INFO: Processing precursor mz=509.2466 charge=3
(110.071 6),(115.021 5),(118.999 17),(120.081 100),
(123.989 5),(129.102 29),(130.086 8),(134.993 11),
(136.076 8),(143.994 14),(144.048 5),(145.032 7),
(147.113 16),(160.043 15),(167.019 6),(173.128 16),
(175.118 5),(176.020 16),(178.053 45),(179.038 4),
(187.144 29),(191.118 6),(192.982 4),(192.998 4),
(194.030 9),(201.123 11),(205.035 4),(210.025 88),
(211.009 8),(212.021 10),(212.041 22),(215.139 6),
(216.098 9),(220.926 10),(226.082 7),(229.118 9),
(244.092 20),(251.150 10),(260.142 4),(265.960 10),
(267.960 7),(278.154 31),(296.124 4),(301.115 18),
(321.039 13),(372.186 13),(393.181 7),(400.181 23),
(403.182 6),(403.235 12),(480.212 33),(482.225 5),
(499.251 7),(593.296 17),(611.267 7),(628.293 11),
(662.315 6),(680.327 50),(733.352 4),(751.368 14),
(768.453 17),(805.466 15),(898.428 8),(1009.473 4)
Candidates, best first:
* NEGVVEFASLSDMK	secure
Modified residues: none
Molecular formula: C65H104N16O24S
Precursor error: +3.2 ppm
Matched intensity: 52%
Residues the ladder does not order: N1-E2
Annotated peaks: 120.081 F immonium, 680.327 y6+, 480.212 y4+, 278.154 y2+, 129.102 y1-H2O+, 400.181 b4+, 244.092 b2+, 301.115 b3+, 593.296 y5+, 173.128 int. SL-CO, 147.113 y1+, 751.368 y7+, 372.186 a4+, 628.293 b6+, 201.123 int. SL, 216.098 a2+, 229.118 int. VE, 898.428 y8+, 130.086 y1-NH3+, 393.181 y3+, 499.251 b5+, 611.267 b6-NH3+, 226.082 b2-H2O+, 662.315 y6-H2O+, 403.182 int. SLSD, 482.225 b5-NH3+, 733.352 y7-H2O+, 260.142 y2-H2O+, 1009.473 y9-H2O+

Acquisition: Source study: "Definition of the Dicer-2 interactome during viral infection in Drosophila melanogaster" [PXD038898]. Sampled organism(s): Drosophila melanogaster. The proteins were cleaved with trypsin. Spectra from Q Exactive.